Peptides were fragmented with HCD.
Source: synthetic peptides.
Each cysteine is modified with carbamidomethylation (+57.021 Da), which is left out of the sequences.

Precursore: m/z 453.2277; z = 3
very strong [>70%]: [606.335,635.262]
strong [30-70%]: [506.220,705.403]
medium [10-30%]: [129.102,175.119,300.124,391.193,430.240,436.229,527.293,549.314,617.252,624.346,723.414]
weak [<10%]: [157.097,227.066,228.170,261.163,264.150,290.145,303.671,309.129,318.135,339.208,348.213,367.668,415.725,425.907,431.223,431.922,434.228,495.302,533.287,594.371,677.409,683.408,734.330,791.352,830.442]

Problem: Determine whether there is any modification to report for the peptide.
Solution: No, there is none to report.

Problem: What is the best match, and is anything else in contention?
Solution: EPRALGVEDTDR
P(correct): 99%

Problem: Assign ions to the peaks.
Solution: {"GV-CO internal": 129.102, "GV internal": 157.097, "y1": 175.119, "y2": 290.145, "b6-H2O 2+": 303.671, "y5-H2O 2+": 309.129, "y5 2+": 318.135, "y6 2+": 367.668, "y3": 391.193, "b4-H2O": 436.229, "PRALG internal": 495.302, "y4": 506.220, "b5-H2O": 549.314, "PRALGV internal": 594.371, "b6-H2O": 606.335, "y5-H2O": 617.252, "b6": 624.346, "y5": 635.262, "b7-H2O": 705.403, "b7": 723.414, "y6": 734.330, "y7": 791.352}

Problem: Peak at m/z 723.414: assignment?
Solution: The ion b7 gives the peak at m/z 723.414; it corresponds to the first 7 residues (EPRALGV), charge 1+.

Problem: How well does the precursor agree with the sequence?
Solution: The m/z should be 453.2284 in theory, so the error is -1.5 ppm.

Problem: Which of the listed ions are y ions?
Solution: y1, y2, y3, y4, y5, y6 and y7.

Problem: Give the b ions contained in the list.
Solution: b6 and b7.